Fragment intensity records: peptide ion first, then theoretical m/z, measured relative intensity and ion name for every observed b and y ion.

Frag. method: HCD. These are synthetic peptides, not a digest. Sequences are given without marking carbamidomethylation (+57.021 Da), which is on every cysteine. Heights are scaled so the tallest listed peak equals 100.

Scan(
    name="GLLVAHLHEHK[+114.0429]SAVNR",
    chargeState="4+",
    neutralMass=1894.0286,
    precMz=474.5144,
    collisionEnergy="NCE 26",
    peak_mz=[171.11, 284.20, 394.72, 459.27, 463.25, 481.25, 504.93, 527.77, 537.95, 546.30, 575.65, 596.30, 652.84, 721.37, 756.89, 788.44],
    y=[7.0, 3.0, 1.0, 1.0, 2.0, 6.0, 21.0, 1.0, 41.0, 4.0, 100.0, 4.0, 5.0, 4.0, 10.0, 1.0],
    annotation=["b2", "b3", "y6++", "y4", "y7++", "y11+++", "y12+++", "y8++", "y13+++", "y5", "y14+++", "y9++", "y10++", "y11++", "y12++", "y6"]
)

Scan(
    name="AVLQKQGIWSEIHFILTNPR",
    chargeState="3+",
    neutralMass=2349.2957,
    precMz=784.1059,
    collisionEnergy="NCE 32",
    peak_mz=[171.11, 175.12, 272.17, 284.20, 386.21, 412.26, 487.26, 499.28, 555.82, 556.32, 600.35, 620.84, 663.86, 668.41, 713.43, 745.91, 756.90, 819.44, 841.95, 860.50, 905.98, 970.03, 997.56, 1240.67, 1353.75, 1512.80],
    y=[40.7, 18.5, 22.2, 25.9, 11.1, 11.1, 25.9, 51.9, 7.4, 14.8, 37.0, 14.8, 14.8, 18.5, 66.7, 18.5, 25.9, 11.1, 33.3, 100.0, 29.6, 51.9, 66.7, 18.5, 7.4, 18.5],
    annotation=["b2", "y1", "y2", "b3", "y3", "b4", "y4", "y8++", "y9++", "b10++", "y5", "b11++", "y11++", "b6", "y6", "b13++", "y12++", "b14++", "y14++", "y7", "y15++", "y16++", "y8", "b11", "b12", "y12"]
)

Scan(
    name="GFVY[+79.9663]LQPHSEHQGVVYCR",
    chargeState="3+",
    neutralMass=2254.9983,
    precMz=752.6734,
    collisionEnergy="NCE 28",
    peak_mz=[175.12, 205.10, 304.17, 335.15, 498.21, 509.75, 547.20, 597.28, 617.79, 660.28, 686.31, 688.30, 696.35, 734.84, 753.37, 788.34, 798.87, 830.37, 855.41, 881.43, 976.93, 1018.49, 1026.46, 1234.56, 1371.62, 1468.68],
    y=[2.0, 17.0, 10.0, 1.0, 5.0, 2.0, 16.0, 4.0, 5.0, 8.0, 14.0, 2.0, 1.0, 100.0, 26.0, 5.0, 6.0, 2.0, 24.0, 8.0, 51.0, 6.0, 20.0, 5.0, 1.0, 4.0],
    annotation=["y1", "b2", "b3", "y2", "y3", "y8++", "b4", "y4", "y10++", "b5", "y11++", "b11++", "y5", "y12++", "y6", "b6", "y13++", "b14++", "y14++", "y7", "y15++", "y8", "y16++", "y10", "y11", "y12"]
)

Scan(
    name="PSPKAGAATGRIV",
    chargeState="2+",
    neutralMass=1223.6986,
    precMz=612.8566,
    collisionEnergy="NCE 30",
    peak_mz=[185.09, 282.14, 410.24, 444.29, 472.29, 481.28, 497.78, 520.81, 538.30, 545.34, 554.32, 609.34, 616.38, 680.37, 687.41, 744.44, 815.47, 943.57, 1040.62],
    y=[48.0, 8.0, 9.0, 4.0, 6.0, 20.0, 6.0, 66.0, 4.0, 9.0, 11.0, 5.0, 11.0, 3.0, 9.0, 59.0, 58.0, 18.0, 100.0],
    annotation=["b2", "b3", "b4", "y4", "y10++", "b5", "b11++", "y11++", "b6", "y5", "b12++", "b7", "y6", "b8", "y7", "y8", "y9", "y10", "y11"]
)